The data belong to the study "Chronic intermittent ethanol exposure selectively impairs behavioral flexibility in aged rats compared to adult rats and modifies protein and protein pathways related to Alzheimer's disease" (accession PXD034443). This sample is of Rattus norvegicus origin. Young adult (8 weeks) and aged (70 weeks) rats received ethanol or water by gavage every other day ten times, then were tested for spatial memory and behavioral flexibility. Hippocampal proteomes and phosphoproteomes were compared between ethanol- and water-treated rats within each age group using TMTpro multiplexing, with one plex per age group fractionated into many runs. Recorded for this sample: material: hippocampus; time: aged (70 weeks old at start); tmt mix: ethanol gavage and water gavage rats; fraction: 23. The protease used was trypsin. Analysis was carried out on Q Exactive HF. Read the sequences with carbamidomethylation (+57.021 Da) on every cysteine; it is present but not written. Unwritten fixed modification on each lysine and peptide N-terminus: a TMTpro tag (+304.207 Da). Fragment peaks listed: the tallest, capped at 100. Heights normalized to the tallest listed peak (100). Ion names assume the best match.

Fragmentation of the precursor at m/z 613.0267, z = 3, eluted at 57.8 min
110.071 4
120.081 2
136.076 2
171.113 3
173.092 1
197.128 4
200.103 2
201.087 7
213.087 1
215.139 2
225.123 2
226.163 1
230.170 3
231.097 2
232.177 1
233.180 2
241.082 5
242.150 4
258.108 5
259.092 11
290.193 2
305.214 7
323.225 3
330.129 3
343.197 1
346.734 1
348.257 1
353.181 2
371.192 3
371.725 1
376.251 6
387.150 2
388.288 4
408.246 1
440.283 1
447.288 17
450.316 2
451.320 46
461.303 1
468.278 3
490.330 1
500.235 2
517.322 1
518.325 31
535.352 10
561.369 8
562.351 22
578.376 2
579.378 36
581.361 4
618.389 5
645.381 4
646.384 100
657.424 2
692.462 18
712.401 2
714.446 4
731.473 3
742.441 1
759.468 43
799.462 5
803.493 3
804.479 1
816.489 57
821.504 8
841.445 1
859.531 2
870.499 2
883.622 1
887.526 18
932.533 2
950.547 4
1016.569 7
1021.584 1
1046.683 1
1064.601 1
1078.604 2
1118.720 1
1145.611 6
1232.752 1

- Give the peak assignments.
  171.113 → LG internal
173.092 → AE-28 internal
200.103 → AQ internal
201.087 → AE internal
226.163 → y1^2+
231.097 → EE-28 internal
241.082 → EE-18 internal
242.150 → QL internal
258.108 → GAE internal
259.092 → EE internal
290.193 → y2^2+
305.214 → intact tag
330.129 → AEE internal
346.734 → y3^2+
348.257 → a1
353.181 → ELQ-18 internal
371.192 → ELQ internal
376.251 → b1
387.150 → GAEE internal
447.288 → b2
451.320 → y1
490.330 → a3
500.235 → EELQ internal
518.325 → b3
561.369 → y2-18
562.351 → y2-17
579.378 → y2
618.389 → a4
646.384 → b4
692.462 → y3
731.473 → a5
742.441 → b5-17
759.468 → b5
799.462 → b6-17
803.493 → y4-18
804.479 → y4-17
816.489 → b6
821.504 → y4
859.531 → a7
870.499 → b7-17
887.526 → b7
932.533 → y5-18
950.547 → y5
1016.569 → b8
1021.584 → y6
1078.604 → y7
1145.611 → b9

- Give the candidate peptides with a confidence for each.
  AAAQLGAEELQK
Match probability: 99%

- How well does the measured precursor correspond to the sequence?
  The calculated m/z equals 613.0273; accordingly, the error equals -1.1 ppm.

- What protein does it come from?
  Golgin subfamily A member 2 (Golga2, Q62839), residues 329 to 340.

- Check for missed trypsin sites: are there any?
  It has none.

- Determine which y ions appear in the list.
  y1, y2, y3, y4, y5, y6 and y7.